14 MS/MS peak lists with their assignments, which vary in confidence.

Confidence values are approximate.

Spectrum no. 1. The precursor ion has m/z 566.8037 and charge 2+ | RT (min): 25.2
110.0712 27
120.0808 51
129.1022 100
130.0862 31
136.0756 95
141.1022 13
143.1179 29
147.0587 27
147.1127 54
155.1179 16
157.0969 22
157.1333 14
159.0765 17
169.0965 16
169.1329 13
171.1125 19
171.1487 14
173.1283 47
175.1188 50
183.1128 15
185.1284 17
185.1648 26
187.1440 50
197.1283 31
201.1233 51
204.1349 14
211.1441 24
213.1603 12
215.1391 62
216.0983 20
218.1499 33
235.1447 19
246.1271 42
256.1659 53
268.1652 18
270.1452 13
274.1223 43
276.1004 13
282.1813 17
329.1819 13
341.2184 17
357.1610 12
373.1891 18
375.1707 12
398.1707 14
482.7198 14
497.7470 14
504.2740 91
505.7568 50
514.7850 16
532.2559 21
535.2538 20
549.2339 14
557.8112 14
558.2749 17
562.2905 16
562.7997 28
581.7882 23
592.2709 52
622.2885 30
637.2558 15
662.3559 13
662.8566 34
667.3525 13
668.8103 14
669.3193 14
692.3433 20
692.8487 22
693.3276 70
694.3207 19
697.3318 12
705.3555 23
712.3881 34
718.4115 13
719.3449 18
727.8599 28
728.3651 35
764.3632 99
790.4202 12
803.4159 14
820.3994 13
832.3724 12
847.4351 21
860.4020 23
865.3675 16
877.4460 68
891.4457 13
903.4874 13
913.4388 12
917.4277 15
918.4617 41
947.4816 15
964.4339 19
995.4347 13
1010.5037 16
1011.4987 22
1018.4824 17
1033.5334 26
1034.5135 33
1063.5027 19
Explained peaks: y1 at 147.1127; y2 at 218.1499; y4 at 535.2538; y5 at 622.2885; y6 at 693.3276; y7 at 764.3632; y8 at 877.4460; y10 at 1033.5334; b2 at 157.0969; b3 at 256.1659; y1-NH3 at 130.0862; y2-NH3 at 201.1233; y3-H2O at 329.1819; a2 at 129.1022; internal GVLA at 341.2184
Best hit: VGVLAASM(+57.02)EAK
Confidence in the match: about even, 60%
Alternatives: VGVLAASME(+57.02)AK - less likely, 10%

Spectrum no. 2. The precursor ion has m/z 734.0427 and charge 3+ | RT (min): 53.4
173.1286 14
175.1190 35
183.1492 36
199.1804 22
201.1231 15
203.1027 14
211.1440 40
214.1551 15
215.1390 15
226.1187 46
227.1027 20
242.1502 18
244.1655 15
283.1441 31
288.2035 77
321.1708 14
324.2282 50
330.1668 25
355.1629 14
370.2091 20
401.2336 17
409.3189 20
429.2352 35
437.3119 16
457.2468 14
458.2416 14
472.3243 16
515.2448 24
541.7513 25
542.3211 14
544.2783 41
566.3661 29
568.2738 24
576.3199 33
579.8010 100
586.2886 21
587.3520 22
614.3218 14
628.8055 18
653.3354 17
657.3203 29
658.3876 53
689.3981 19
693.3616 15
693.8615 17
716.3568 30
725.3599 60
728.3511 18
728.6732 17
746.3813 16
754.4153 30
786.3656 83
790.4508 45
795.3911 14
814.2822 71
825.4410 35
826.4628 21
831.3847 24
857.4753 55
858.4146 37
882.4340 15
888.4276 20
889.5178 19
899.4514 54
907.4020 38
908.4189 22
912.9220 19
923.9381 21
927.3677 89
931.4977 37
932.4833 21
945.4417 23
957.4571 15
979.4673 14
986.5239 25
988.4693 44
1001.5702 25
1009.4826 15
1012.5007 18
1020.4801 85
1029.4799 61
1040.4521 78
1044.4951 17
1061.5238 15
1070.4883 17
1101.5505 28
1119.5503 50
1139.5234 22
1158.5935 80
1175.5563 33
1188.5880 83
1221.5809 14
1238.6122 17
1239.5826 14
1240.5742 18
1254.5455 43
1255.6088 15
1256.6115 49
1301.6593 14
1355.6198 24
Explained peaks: y1 at 175.1190; y2 at 288.2035; y4 at 472.3243; y5 at 587.3520; y6 at 658.3876; y8 at 857.4753; y9 at 986.5239; y10 at 1101.5505; y11 at 1188.5880; y12 at 1301.6593; b2 at 242.1502; b3 at 370.2091; b4 at 457.2468; b5 at 586.2886; b6 at 657.3203; b7 at 786.3656; b8 at 899.4514; b5-H2O at 568.2738; b8-NH3 at 882.4340; a2 at 214.1551; internal LISD at 429.2352
Best hit: (+57.02)-IAQSEAELISDEAQADLALR
Confidence in the match: more likely than not, 70%

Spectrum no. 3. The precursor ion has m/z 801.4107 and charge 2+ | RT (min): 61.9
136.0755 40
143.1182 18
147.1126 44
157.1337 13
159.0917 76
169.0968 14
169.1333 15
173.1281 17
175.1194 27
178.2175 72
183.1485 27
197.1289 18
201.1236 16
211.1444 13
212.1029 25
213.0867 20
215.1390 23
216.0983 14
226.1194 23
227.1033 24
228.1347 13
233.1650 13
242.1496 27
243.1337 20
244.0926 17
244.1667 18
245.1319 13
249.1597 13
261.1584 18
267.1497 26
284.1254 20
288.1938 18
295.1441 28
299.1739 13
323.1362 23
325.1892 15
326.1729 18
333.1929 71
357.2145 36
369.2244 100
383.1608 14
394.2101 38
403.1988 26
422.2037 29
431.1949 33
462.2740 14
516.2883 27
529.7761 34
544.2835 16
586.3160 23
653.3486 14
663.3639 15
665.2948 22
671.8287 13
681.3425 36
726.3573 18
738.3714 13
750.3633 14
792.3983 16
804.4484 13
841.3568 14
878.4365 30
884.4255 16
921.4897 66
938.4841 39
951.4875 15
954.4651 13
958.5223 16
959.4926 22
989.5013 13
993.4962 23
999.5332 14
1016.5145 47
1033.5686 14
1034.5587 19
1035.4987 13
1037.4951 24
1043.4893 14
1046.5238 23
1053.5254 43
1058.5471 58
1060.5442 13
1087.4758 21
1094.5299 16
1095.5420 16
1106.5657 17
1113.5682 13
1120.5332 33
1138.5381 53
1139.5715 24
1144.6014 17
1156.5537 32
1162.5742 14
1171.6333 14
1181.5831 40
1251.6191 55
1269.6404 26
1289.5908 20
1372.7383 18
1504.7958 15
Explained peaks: y1 at 147.1126; y2 at 333.1929; y7 at 921.4897; y8 at 1058.5471; y8++ at 529.7761; y9 at 1171.6333; y9++ at 586.3160; b4 at 431.1949; b5 at 544.2835; b6 at 681.3425; b7 at 841.3568; b8 at 954.4651; b10 at 1156.5537; b11 at 1269.6404; b9-H2O at 1037.4951; b10-H2O at 1138.5381; b11-H2O at 1251.6191; a4 at 403.1988; prec-H2O++ at 792.3983; Y immonium at 136.0755; W immonium at 159.0917
Best hit: YN(-17.03)GILHC(+57.02)LTTIWK
Confidence in the match: more likely than not, 70%

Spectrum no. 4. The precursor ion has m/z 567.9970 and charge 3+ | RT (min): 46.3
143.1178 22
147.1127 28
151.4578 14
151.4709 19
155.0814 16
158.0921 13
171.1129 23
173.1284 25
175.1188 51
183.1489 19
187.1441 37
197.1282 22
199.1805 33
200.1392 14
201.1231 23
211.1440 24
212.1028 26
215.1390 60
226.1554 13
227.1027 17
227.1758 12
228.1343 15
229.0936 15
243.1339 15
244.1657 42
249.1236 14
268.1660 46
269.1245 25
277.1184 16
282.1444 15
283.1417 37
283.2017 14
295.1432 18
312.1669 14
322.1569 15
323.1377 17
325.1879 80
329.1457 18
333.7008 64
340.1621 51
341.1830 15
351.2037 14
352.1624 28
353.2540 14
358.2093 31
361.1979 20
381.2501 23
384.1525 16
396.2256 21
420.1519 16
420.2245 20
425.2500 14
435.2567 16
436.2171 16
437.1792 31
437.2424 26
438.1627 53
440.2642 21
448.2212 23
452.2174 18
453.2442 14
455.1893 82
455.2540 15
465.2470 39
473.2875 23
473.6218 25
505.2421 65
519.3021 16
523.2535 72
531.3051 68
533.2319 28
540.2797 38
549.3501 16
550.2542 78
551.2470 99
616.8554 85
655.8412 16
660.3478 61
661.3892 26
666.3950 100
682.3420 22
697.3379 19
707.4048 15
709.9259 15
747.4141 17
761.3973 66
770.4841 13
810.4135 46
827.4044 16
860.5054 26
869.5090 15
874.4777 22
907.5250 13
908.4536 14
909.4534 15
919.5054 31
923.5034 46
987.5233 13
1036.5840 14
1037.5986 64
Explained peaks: y1 at 175.1188; y6 at 666.3950; y6++ at 333.7008; b2 at 211.1440; b6 at 697.3379; b7 at 810.4135; b8 at 923.5034; b9 at 1036.5840; y1-NH3 at 158.0921; y4-NH3++ at 228.1343; y6-NH3++ at 325.1879; a2 at 183.1489
Best hit: LPPQSC(+71.04)LLLPPTPVR
Confidence in the match: less likely, 35%

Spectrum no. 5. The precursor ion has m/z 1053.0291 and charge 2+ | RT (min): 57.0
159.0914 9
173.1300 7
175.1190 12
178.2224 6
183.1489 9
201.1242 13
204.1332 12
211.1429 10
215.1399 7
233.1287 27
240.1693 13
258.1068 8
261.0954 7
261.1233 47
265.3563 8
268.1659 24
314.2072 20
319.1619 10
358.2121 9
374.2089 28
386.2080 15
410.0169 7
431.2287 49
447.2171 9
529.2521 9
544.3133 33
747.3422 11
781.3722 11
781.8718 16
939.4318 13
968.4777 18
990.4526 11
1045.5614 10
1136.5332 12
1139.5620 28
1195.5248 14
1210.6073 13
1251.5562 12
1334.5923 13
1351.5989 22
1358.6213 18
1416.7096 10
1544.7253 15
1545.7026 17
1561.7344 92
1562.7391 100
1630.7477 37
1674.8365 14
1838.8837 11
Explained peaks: y2 at 204.1332; y3 at 319.1619; y4 at 447.2171; y6 at 747.3422; y11 at 1351.5989; y13 at 1561.7344; y13++ at 781.3722; y14 at 1674.8365; b2 at 268.1659; b3 at 431.2287; b4 at 544.3133; y11-NH3 at 1334.5923; y13-NH3 at 1544.7253; a2 at 240.1693; internal PYL at 374.2089; W immonium at 159.0914; y13++ 13C at 781.8718; y13 13C at 1562.7391
Best hit: (+57.02)-IPYLPITNFNQNWQDGK
Confidence in the match: more likely than not, 70%

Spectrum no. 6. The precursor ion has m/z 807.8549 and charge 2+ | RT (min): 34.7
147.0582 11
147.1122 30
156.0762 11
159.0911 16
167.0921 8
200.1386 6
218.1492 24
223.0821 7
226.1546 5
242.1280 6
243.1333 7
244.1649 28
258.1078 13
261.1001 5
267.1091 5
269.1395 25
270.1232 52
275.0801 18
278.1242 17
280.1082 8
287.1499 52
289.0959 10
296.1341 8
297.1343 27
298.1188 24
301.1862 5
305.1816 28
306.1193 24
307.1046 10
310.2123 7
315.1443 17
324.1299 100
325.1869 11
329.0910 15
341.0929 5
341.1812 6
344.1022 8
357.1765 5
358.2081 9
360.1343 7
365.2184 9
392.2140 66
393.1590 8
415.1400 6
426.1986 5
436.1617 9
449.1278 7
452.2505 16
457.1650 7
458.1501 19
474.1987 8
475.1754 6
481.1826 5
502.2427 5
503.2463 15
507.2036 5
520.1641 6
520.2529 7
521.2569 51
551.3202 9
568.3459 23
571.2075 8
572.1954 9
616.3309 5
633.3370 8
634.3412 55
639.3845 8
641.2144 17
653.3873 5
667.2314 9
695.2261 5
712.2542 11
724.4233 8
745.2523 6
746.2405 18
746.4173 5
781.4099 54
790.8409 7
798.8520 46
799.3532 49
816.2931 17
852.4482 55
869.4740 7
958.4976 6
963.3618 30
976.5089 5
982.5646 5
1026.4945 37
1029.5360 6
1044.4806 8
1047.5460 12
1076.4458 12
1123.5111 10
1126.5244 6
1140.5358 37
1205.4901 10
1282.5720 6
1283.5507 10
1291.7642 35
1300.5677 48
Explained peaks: y1 at 147.1122; y2 at 218.1492; y3 at 305.1816; y4 at 392.2140; y5 at 521.2569; y6 at 634.3412; y7 at 781.4099; y8 at 852.4482; y9 at 1026.4945; y10 at 1140.5358; y11 at 1300.5677; b2 at 315.1443; b3 at 475.1754; y2-H2O at 200.1386; y5-H2O at 503.2463; y6-H2O at 616.3309; y10-NH3 at 1123.5111; y11-NH3 at 1283.5507; b2-H2O at 297.1343; b2-NH3 at 298.1188; b3-H2O at 457.1650; b3-NH3 at 458.1501; b4-H2O at 571.2075; b4-NH3 at 572.1954; b5-H2O at 745.2523; b5-NH3 at 746.2405; b6-H2O at 816.2931; b7-H2O at 963.3618; b8-H2O at 1076.4458; b9-H2O at 1205.4901; a2 at 287.1499; prec-H2O++ at 798.8520; internal LE at 243.1333; internal NC(+71.04)-CO at 261.1001; internal C(+57.02)N at 275.0801; internal NC(+71.04) at 289.0959; internal NC(+71.04)A at 360.1343; internal C(+71.04)AF at 393.1590; internal C(+57.02)NC(+71.04) at 449.1278; internal NC(+71.04)AF at 507.2036; internal C(+57.02)NC(+71.04)A at 520.1641; W immonium at 159.0911; prec-H2O++ 13C at 799.3532
Best hit: QWC(+57.02)NC(+71.04)AFLESSAK
Confidence in the match: highly likely, 90%
Residues whose order the peaks leave open: Q1-W2

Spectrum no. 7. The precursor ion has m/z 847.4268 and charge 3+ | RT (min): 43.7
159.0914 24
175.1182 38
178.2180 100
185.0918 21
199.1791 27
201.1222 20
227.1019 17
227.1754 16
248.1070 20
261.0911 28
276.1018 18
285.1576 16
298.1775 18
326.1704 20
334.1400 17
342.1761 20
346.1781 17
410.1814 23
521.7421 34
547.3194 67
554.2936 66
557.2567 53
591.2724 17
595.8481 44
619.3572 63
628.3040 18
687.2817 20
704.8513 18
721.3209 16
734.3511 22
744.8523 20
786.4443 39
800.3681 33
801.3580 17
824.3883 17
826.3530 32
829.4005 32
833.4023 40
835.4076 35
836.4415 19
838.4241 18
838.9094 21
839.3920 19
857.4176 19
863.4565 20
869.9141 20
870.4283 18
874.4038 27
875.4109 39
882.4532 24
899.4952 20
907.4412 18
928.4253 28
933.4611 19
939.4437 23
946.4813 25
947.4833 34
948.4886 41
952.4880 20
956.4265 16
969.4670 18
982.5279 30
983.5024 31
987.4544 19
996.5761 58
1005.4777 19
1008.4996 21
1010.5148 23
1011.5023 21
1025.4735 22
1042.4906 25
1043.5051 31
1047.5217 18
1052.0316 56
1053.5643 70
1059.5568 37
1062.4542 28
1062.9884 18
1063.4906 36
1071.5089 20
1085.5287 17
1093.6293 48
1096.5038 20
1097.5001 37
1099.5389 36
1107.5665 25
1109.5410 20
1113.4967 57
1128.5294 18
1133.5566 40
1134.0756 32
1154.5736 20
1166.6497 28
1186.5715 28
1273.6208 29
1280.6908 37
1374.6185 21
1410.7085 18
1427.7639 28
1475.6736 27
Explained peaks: y8 at 982.5279; y9 at 1053.5643; y10 at 1166.6497; y11 at 1280.6908; y12 at 1427.7639; b4 at 410.1814; b6 at 687.2817; b7 at 800.3681; b8 at 928.4253; b9++ at 521.7421; b10 at 1113.4967; b10++ at 557.2567; b12 at 1374.6185; b17++ at 1005.4777; y4-NH3++ at 201.1222
Best hit: SNAHYNLQNAFNLAEQH(+57.02)LGLTK
Confidence in the match: about even, 45%
Alternatives: SNAHYNLQNAFNLAE(+57.02)QHLGLTK - less likely, 25%

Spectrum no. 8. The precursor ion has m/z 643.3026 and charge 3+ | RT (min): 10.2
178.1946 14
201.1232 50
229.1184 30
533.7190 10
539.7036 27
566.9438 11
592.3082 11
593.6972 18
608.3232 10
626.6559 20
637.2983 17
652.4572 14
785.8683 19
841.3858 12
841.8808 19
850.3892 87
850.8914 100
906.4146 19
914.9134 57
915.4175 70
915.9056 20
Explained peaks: y9++ at 592.3082; y12++ at 785.8683; y13++ at 850.3892; y14++ at 914.9134; b2 at 229.1184; y13-H2O++ at 841.3858; y13-NH3++ at 841.8808; a2 at 201.1232; prec-H2O+++ at 637.2983; y13++ 13C at 850.8914; y14++ 13C at 915.4175
Best hit: VEEEEERC(+57.02)QHLQAE(+14.02)K
Confidence in the match: less likely, 15%
Alternatives: VEEEEER(+14.02)C(+57.02)QHLQAEK - less likely, 15%

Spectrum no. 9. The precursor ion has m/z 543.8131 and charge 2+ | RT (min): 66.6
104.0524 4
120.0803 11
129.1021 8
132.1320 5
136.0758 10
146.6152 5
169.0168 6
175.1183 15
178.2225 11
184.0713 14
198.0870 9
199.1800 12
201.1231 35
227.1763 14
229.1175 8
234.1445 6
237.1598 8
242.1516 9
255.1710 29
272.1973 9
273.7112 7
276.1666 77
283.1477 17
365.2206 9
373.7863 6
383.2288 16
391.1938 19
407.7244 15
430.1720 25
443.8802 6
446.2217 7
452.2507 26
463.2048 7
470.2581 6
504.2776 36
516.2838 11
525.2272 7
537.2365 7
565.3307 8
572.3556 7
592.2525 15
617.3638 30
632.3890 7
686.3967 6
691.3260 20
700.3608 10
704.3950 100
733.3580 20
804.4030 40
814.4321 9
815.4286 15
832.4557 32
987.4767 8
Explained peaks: y1 at 175.1183; y2 at 276.1666; y3 at 391.1938; y4 at 504.2776; y5 at 617.3638; y6 at 704.3950; y7 at 832.4557; b2 at 255.1710; b3 at 383.2288; b4 at 470.2581; y7-H2O at 814.4321; y7-NH3 at 815.4286; y7-H2O++ at 407.7244; b2-H2O at 237.1598; b3-H2O at 365.2206; b4-H2O at 452.2507; b5-H2O at 565.3307; a2 at 227.1763; internal SL at 201.1231; internal LD at 229.1175; internal LQ at 242.1516
Best hit: (+27.99)-LLQSLLDTR
Confidence in the match: highly likely, 90%
Residues whose order the peaks leave open: L1-L2

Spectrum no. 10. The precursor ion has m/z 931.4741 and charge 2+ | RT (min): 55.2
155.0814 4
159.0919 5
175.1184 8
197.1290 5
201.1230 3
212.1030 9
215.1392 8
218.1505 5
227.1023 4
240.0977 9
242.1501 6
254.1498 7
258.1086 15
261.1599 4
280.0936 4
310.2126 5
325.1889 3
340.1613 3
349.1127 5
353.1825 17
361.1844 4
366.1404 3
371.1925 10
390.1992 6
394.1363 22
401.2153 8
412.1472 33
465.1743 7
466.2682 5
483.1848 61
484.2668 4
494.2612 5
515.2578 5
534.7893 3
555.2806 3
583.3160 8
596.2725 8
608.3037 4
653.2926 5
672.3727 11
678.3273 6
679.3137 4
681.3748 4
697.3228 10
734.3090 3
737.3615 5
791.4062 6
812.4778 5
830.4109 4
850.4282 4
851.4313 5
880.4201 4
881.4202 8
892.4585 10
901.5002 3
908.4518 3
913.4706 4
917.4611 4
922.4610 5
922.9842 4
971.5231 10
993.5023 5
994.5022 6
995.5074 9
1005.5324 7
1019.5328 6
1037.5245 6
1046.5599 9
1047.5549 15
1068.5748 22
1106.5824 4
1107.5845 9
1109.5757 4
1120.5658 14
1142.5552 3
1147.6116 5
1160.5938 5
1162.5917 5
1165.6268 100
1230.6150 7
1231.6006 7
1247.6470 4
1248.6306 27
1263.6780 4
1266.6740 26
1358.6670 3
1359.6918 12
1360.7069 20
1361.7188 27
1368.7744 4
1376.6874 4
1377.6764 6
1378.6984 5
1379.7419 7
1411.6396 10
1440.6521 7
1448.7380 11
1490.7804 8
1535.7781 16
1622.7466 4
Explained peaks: y5 at 672.3727; y8 at 971.5231; y9 at 1068.5748; y9++ at 534.7893; y10 at 1165.6268; y10++ at 583.3160; y11 at 1266.6740; b4 at 412.1472; b5 at 483.1848; b6 at 596.2725; b7 at 697.3228; y10-H2O at 1147.6116; y12-H2O++ at 681.3748; b3-H2O at 280.0936; b4-H2O at 394.1363; b5-H2O at 465.1743; prec-H2O++ at 922.4610; internal GPNA at 340.1613; internal PPPTT at 494.2612; W immonium at 159.0919
Best hit: (+27.99)-DGPNALTPPPTTPEWIK
Confidence in the match: less likely, 35%

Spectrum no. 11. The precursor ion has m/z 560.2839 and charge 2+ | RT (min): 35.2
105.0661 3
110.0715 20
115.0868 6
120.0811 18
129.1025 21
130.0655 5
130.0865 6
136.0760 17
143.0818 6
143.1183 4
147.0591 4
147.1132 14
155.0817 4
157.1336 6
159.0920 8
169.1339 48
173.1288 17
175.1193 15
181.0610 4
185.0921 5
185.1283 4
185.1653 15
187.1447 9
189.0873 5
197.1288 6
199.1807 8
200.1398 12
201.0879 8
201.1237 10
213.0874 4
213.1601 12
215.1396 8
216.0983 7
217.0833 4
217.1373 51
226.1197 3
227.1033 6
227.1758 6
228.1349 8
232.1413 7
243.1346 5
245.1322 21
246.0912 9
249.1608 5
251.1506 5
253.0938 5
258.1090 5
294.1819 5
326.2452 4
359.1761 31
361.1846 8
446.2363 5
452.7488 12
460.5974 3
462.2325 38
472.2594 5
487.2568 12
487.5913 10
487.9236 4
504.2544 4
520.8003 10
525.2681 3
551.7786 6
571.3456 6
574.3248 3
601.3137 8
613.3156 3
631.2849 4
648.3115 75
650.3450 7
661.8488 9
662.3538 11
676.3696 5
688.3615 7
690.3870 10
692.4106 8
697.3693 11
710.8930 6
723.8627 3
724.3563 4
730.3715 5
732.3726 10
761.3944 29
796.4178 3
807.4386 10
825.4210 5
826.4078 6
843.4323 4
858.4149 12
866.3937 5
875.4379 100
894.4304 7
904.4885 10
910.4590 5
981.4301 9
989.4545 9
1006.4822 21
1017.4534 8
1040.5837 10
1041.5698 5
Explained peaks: y1 at 175.1193; y2 at 361.1846; y3 at 462.2325; y4 at 648.3115; y5 at 761.3944; y6 at 875.4379; y7 at 1006.4822; b2 at 245.1322; b3 at 359.1761; b4 at 472.2594; y4-NH3 at 631.2849; y6-NH3 at 858.4149; y7-NH3 at 989.4545; a2 at 217.1373; W immonium at 159.0920
Best hit: LMNLWTE(+57.02)R
Confidence in the match: more likely than not, 75%

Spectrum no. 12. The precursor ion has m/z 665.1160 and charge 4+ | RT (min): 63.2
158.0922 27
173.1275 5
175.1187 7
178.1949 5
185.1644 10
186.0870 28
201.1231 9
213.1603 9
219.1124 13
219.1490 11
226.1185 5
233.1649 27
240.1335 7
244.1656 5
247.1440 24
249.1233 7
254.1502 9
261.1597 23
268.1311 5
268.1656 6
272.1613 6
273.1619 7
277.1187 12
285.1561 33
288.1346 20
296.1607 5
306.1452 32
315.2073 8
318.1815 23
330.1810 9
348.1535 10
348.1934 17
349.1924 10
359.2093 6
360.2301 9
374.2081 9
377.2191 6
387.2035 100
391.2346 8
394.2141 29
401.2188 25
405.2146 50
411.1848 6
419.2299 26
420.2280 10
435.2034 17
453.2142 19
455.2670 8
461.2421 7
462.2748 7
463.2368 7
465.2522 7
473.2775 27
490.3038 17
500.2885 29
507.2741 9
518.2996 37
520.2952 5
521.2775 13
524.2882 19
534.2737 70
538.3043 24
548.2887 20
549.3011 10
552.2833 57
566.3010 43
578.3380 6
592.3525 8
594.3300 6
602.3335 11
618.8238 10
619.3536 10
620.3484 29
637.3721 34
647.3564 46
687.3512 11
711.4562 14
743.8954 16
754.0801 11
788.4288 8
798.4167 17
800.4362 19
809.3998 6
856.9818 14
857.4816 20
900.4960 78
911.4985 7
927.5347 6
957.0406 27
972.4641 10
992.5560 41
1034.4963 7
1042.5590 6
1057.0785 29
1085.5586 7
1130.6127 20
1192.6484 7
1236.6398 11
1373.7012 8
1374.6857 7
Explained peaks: y1 at 175.1187; y6 at 711.4562; y8 at 927.5347; y9 at 1042.5590; y10 at 1236.6398; y10++ at 618.8238; y11 at 1373.7012; y11++ at 687.3512; y12++ at 743.8954; y13++ at 800.4362; y14++ at 856.9818; y15++ at 900.4960; y16++ at 957.0406; y17++ at 992.5560; y18++ at 1057.0785; y19++ at 1130.6127; y19+++ at 754.0801; b2 at 186.0870; b3 at 285.1561; b21++ at 1192.6484; y8-H2O++ at 455.2670; b3-NH3 at 268.1311; a2 at 158.0922; internal AIS-H2O at 254.1502; internal AIS at 272.1613; internal VLF at 360.2301; internal LFEA at 461.2421; y14++ 13C at 857.4816
Best hit: NAVLFEAISLIIHH(+57.02)DSEPNLLVR
Confidence in the match: more likely than not, 70%

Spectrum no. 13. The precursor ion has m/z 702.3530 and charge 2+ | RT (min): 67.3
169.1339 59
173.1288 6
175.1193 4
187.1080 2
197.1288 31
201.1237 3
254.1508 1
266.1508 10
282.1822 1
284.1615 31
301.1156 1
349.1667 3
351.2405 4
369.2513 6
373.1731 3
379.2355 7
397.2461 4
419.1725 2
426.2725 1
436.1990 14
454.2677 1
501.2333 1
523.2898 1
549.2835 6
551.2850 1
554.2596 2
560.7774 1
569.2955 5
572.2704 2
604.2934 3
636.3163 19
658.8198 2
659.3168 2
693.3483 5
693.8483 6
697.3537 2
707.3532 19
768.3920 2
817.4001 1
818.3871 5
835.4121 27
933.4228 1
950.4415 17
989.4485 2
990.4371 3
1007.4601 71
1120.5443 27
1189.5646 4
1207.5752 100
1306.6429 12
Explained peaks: y1 at 175.1193; y2 at 349.1667; y3 at 436.1990; y4 at 549.2835; b3 at 301.1156; b5 at 501.2333; y3-NH3 at 419.1725; prec-H2O++ at 693.3483; prec-H2O++ 13C at 693.8483
Best hit: QDGLSPKEISC(+71.04)R
Confidence in the match: about even, 40%

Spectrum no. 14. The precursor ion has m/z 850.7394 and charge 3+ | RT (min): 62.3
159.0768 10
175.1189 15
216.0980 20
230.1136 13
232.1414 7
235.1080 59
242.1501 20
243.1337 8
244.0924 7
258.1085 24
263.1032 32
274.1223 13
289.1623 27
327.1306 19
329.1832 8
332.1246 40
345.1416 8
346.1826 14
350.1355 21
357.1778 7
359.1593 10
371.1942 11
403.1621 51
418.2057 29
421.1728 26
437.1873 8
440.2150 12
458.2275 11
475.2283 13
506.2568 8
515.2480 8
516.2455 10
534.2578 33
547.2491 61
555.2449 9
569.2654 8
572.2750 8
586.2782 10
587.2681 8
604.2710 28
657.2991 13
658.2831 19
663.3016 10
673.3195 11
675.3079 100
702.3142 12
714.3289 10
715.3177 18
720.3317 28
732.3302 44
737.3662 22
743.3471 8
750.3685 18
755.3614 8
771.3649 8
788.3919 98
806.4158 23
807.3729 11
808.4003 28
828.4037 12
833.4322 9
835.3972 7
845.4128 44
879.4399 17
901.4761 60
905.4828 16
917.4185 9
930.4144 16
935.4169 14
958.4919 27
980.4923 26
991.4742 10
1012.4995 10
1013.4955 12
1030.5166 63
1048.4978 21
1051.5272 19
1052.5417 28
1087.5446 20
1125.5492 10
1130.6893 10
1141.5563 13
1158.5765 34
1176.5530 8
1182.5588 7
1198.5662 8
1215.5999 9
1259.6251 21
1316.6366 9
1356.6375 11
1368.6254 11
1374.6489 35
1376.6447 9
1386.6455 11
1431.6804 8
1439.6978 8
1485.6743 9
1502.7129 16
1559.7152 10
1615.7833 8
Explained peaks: y1 at 175.1189; y2 at 289.1623; y3 at 418.2057; y4 at 547.2491; y5 at 675.3079; y6 at 788.3919; y7 at 901.4761; y8 at 1030.5166; y9 at 1158.5765; y10 at 1259.6251; y11 at 1374.6489; y12 at 1502.7129; y13 at 1615.7833; y13++ at 808.4003; b2 at 263.1032; b3 at 350.1355; b4 at 421.1728; b5 at 534.2578; b8 at 935.4169; b9 at 1048.4978; b10 at 1176.5530; y5-H2O at 657.2991; y5-NH3 at 658.2831; y6-NH3 at 771.3649; y8-H2O at 1012.4995; y8-NH3 at 1013.4955; y9-NH3 at 1141.5563; y11-H2O at 1356.6375; y12-NH3 at 1485.6743; y12-NH3++ at 743.3471; b3-H2O at 332.1246; b4-H2O at 403.1621; b5-H2O at 516.2455; b6-H2O at 702.3142; a2 at 235.1080; internal SA at 159.0768; internal SQ at 216.0980; internal TQ at 230.1136; internal QL at 242.1501; internal EL at 243.1337; internal QD at 244.0924; internal QE at 258.1085; internal QDT-H2O at 327.1306; internal SQL at 329.1832; internal QDT at 345.1416; internal LQD at 357.1778; internal TQE at 359.1593; internal ALE(+57.02) at 371.1942; internal SALE(+57.02) at 458.2275; internal LE(+57.02)SQ at 515.2480
Best hit: DFSALE(+57.02)SQLQDTQELLQEENR
Confidence in the match: more likely than not, 75%

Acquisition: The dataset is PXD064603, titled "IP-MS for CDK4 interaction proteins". Sample from Homo sapiens. Conditions of this sample: strain: HEK-293T; material: cells; genotype: Flag-CDK4 overexpression; treatment: anti-Flag immunoprecipitation; time: 48 h after transfection; extract: Flag M2-agarose pull-down, SDS-PAGE. Proteins were subjected to digestion with trypsin. These are HCD spectra acquired on Orbitrap Fusion Lumos.